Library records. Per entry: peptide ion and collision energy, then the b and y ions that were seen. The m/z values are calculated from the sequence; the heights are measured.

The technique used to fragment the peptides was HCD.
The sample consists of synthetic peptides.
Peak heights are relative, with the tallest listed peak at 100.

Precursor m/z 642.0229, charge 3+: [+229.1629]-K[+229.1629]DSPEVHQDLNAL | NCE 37
> 132.102;3 = y1
> 203.139;3 = y2
> 294.218;2 = b1 2+
> 351.731;38 = b2 2+
> 395.247;10 = b3 2+
> 508.295;100 = b5 2+
> 557.829;90 = b6 2+
> 626.359;36 = b7 2+
> 690.388;5 = b8 2+
> 702.455;7 = b2
> 747.901;19 = b9 2+
> 789.487;2 = b3
> 804.443;2 = b10 2+
> 861.465;2 = b11 2+
> 1015.582;9 = b5
> 1114.651;10 = b6

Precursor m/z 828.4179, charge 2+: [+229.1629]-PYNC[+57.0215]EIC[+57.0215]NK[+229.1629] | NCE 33
> 376.276;100 = y1
> 490.286;66 = b2
> 604.329;61 = b3
> 650.349;100 = y3
> 763.433;63 = y4
> 892.476;38 = y5
> 893.402;95 = b5
> 1006.487;55 = b6
> 1052.507;46 = y6
> 1166.550;70 = y7
> 1280.560;27 = b8
> 1329.613;17 = y8

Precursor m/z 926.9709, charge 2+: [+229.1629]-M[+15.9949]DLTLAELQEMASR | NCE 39
> 175.119;76 = y1
> 262.151;10 = y2
> 333.188;20 = y3
> 377.206;9 = b1
> 464.229;86 = y4
> 492.233;39 = b2
> 593.271;17 = y5
> 605.317;10 = b3
> 706.364;12 = b4
> 721.330;18 = y6
> 819.448;26 = b5
> 834.414;90 = y7
> 890.485;14 = b6
> 963.456;39 = y8
> 1019.528;26 = b7
> 1034.494;57 = y9
> 1147.578;67 = y10
> 1248.625;72 = y11
> 1361.709;100 = y12
> 1476.736;41 = y13

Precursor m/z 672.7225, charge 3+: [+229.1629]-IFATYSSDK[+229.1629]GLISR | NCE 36
> 175.119;46 = y1
> 262.151;8 = y2
> 273.174;4 = y5 2+
> 343.254;51 = b1
> 375.235;5 = y3
> 451.803;100 = y6 2+
> 488.319;4 = y4
> 490.323;22 = b2
> 509.316;3 = y7 2+
> 545.341;8 = y5
> 552.832;5 = y8 2+
> 561.360;23 = b3
> 596.348;6 = y9 2+
> 662.407;25 = b4
> 677.880;11 = y10 2+
> 728.404;15 = y11 2+
> 736.414;7 = b9 2+
> 763.922;19 = y12 2+
> 764.924;31 = b10 2+
> 821.466;28 = b11 2+
> 825.471;11 = b5
> 837.457;59 = y13 2+
> 878.008;12 = b12 2+
> 902.598;11 = y6
> 912.503;8 = b6
> 921.524;24 = b13 2+
> 999.535;3 = b7
> 1104.657;4 = y8
> 1114.562;29 = b8
> 1191.689;18 = y9
> 1354.753;5 = y10
> 1455.800;5 = y11
> 1526.838;2 = y12

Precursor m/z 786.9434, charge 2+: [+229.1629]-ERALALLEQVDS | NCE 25
> 221.077;2 = y2
> 320.145;3 = y3
> 359.213;1 = b1
> 442.282;2 = b6 2+
> 448.204;3 = y4
> 498.824;3 = b7 2+
> 563.345;13 = b8 2+
> 577.246;1 = y5
> 586.351;1 = b3
> 627.374;48 = b9 2+
> 676.909;59 = b10 2+
> 690.330;1 = y6
> 699.435;2 = b4
> 734.422;100 = b11 2+
> 770.472;3 = b5
> 883.556;4 = b6
> 996.640;5 = b7
> 1125.683;7 = b8
> 1253.741;4 = b9

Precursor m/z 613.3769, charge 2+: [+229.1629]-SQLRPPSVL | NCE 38
> 132.102;5 = y1
> 231.170;12 = y2
> 317.202;18 = b1
> 318.202;3 = y3
> 357.727;20 = b4 2+
> 406.253;4 = b5 2+
> 415.255;13 = y4
> 445.261;41 = b2
> 498.295;36 = b7 2+
> 512.308;100 = y5
> 547.830;38 = b8 2+
> 558.345;21 = b3
> 668.409;10 = y6
> 714.446;20 = b4
> 781.493;10 = y7
> 909.552;15 = y8
> 995.584;3 = b7

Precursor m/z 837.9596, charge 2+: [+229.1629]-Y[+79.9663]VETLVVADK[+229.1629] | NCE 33
> 376.276;100 = y1
> 473.200;29 = b1
> 491.303;20 = y2
> 562.340;34 = y3
> 572.268;12 = b2
> 661.408;34 = y4
> 701.311;21 = b3
> 760.477;23 = y5
> 802.359;12 = b4
> 873.561;10 = y6
> 915.443;19 = b5
> 974.608;13 = y7
> 1014.511;31 = b6
> 1103.651;10 = y8
> 1113.579;22 = b7
> 1184.617;7 = b8
> 1202.719;11 = y9
> 1299.644;27 = b9

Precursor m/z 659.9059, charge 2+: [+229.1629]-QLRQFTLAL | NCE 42
> 132.102;49 = y1
> 203.139;52 = y2
> 358.229;77 = b1
> 378.240;28 = b4 2+
> 451.774;34 = b5 2+
> 471.313;51 = b2
> 481.295;7 = y8 2+
> 502.298;100 = b6 2+
> 558.840;56 = b7 2+
> 594.359;27 = b8 2+
> 627.414;26 = b3
> 755.473;6 = b4
> 848.499;11 = y7
> 902.541;6 = b5
> 961.583;15 = y8
> 1003.589;22 = b6
> 1116.673;5 = b7